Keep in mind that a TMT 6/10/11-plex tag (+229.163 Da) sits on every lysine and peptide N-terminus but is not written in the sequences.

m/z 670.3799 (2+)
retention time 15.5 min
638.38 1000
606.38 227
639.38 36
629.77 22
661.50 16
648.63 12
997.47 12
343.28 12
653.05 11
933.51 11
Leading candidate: IVM(ox)NM(ox)NK
Estimated confidence: 60%
Alternative assignments: another sequence or form (40%)
Assignments: 343.28: b1 +I

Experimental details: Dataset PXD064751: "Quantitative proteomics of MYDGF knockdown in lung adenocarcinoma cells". Sample: Homo sapiens. The digest was prepared with trypsin. Run on Orbitrap Fusion Lumos, fragmented with CID. Fragment m/z values are accurate only to about 0.5.